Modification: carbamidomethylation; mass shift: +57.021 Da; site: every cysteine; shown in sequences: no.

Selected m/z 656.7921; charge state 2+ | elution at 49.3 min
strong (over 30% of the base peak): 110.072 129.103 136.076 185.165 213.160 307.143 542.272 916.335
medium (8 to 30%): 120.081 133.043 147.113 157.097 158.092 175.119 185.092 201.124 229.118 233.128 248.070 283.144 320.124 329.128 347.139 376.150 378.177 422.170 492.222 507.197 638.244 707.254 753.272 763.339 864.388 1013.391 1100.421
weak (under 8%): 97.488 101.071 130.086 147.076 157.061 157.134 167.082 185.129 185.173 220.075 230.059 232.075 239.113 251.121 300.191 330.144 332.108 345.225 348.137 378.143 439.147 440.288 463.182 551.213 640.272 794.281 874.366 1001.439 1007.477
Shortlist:
- VISPYDSEDCK	0.99
Theoretical neutral mass: 1311.5653 Da | Precursor error: +3.3 ppm | Explained intensity: 56% | Cleavages seen: 9 of 10 | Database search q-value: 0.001 | Order not shown by the fragments: V1-I2
What each peak is:
m/z 129.10: y1-H2O
m/z 130.09: y1-NH3
m/z 133.04: Imm-C(cam)
m/z 136.08: Imm-Y
m/z 147.11: y1
m/z 157.10: internal SP-CO
m/z 167.08: internal SP-H2O
m/z 185.09: internal SP
m/z 185.17: a2
m/z 201.12: internal IS
m/z 213.16: b2
m/z 300.19: b3
m/z 307.14: y2
m/z 332.11: internal DSE
m/z 376.15: internal PYD
m/z 422.17: y3
m/z 463.18: internal SPYD
m/z 507.20: y8²⁺
m/z 551.21: y4
m/z 638.24: y5
m/z 707.25: internal PYDSED
m/z 753.27: y6
m/z 916.34: y7
m/z 1013.39: y8
m/z 1100.42: y9

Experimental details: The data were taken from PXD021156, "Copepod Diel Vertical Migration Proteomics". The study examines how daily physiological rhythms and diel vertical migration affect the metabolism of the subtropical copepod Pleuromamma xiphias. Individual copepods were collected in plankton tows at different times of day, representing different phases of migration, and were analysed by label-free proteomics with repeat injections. Conditions of this sample: organism: Pleuromamma xiphias; material: whole body (single copepod); setting: open ocean, subtropical Atlantic, plankton tow. Protease used: trypsin. Acquisition: HCD on Q Exactive.